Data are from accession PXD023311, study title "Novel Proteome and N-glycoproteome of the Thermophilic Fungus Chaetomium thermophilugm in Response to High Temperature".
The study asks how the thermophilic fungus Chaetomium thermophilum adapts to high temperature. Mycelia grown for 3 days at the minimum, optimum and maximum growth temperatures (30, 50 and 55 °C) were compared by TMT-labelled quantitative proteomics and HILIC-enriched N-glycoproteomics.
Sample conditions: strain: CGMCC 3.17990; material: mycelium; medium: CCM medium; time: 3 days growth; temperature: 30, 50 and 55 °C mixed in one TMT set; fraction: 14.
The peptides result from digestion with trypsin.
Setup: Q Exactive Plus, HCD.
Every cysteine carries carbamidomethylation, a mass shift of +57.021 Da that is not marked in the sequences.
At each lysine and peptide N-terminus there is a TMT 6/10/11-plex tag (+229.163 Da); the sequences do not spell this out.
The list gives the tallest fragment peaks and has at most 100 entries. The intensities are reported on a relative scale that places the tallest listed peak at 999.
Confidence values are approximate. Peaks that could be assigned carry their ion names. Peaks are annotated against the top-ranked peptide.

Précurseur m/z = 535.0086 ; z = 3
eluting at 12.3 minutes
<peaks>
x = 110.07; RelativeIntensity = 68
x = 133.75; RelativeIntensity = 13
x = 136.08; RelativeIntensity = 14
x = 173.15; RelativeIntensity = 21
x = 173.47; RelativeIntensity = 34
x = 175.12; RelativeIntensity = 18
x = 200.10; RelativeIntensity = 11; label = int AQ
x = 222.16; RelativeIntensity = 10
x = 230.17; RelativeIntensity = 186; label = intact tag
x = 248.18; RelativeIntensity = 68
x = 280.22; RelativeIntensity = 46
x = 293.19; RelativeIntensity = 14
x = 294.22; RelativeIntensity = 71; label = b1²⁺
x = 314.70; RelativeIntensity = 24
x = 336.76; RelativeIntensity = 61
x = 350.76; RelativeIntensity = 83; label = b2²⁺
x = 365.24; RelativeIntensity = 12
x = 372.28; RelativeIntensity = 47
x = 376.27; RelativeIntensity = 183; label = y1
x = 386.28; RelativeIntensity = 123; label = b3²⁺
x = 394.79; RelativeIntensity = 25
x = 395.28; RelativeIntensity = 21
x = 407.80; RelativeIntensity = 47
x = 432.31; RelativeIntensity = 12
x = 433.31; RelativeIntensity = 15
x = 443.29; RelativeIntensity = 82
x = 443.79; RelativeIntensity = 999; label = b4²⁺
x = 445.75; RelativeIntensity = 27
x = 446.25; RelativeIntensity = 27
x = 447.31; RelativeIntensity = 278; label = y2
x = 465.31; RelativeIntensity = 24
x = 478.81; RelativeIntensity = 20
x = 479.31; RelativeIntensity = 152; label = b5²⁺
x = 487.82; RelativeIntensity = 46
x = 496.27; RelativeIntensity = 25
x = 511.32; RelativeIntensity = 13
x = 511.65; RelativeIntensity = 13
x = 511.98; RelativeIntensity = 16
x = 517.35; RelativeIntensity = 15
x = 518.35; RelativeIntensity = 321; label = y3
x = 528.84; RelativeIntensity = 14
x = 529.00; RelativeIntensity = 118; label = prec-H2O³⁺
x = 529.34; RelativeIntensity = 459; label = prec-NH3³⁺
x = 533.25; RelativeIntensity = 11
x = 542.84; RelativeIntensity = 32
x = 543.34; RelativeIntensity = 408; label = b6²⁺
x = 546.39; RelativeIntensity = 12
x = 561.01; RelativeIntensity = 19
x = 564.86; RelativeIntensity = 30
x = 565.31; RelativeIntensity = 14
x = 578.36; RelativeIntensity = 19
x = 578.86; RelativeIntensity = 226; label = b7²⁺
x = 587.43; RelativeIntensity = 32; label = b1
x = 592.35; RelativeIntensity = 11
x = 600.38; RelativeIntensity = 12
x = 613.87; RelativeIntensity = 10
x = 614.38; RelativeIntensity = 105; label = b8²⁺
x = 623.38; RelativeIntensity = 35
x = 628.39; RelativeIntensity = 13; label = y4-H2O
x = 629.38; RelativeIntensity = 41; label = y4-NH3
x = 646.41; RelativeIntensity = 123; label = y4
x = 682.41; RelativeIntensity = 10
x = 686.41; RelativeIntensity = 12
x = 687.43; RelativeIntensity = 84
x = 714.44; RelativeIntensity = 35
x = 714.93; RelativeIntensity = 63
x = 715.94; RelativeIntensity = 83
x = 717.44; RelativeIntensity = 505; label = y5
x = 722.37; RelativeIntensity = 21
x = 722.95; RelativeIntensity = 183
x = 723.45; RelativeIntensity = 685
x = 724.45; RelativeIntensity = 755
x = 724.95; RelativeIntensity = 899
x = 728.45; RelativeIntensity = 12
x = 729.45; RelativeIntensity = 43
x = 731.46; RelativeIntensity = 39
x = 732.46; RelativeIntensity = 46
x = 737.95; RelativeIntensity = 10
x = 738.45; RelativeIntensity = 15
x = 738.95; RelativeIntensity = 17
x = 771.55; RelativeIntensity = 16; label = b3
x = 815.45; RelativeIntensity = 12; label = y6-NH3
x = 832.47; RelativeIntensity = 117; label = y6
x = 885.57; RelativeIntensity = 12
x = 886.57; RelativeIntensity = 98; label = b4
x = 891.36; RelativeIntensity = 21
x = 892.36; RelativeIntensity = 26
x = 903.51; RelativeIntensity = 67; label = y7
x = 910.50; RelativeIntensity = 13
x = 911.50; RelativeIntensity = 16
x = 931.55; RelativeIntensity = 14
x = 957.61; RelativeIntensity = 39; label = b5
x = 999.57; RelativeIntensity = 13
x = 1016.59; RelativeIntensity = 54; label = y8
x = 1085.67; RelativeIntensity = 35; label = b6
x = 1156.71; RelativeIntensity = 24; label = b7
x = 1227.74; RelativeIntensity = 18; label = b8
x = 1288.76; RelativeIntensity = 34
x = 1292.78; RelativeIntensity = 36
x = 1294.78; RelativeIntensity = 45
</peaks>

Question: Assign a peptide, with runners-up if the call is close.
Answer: KLADAQAAK, 0.99

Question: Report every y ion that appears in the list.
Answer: y1, y2, y3, y4, y5, y6, y7 and y8.